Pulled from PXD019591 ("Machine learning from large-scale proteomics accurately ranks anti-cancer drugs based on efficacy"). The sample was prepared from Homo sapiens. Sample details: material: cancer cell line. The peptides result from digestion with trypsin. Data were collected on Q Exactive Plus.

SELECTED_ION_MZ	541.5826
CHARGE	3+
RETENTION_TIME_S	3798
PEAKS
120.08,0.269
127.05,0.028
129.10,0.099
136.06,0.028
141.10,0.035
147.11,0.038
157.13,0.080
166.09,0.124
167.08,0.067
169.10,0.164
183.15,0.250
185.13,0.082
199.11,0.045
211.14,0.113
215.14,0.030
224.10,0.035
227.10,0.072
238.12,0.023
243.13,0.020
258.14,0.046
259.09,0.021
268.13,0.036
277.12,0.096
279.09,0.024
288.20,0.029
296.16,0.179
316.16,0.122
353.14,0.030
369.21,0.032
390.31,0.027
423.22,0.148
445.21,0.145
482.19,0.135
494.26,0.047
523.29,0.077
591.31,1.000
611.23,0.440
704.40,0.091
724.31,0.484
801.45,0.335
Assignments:
| m/z | ion |
|---|---|
| 591.31 | y5 |
| 724.31 | b7-H3PO4 |
| 611.23 | b6-H3PO4 |
| 801.45 | y7 |
| 120.08 | F immonium |
| 183.15 | int LP-CO |
| 296.16 | y5^2+ |
| 169.10 | int PA |
| 423.22 | y3 |
| 445.21 | int PAFE |
| 482.19 | b5-H3PO4 |
| 316.16 | int PAF |
| 211.14 | int LP |
| 129.10 | y1-H2O |
| 277.12 | int FE |
| 704.40 | y6 |
| 227.10 | int PE |
| 494.26 | y4 |
| 258.14 | y2-H2O |
| 199.11 | int PE-CO |
| 147.11 | y1 |
| 224.10 | b3-H3PO4 |
| 141.10 | int PA-CO |
| 215.14 | int EL-CO |
| 353.14 | b4-H3PO4 |
| 127.05 | b2-H3PO4 |
| 259.09 | int EE |
| 243.13 | int EL |
Rank 1: GS(ph)PEEELPLPAFEK (very strong)
PTMs: phosphorylation on S2
Chemical formula: C70H108N15O27P
Monoisotopic mass: 1621.7277 Da
Error: -1.0 ppm
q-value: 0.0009
Source protein: Tight junction-associated protein 1 (TJAP1, Q5JTD0)
Protein positions: 299-312
Species: Homo sapiens
Observed mass: 1621.726 Da
Stretches of unproven order: G1-L7, F12-E13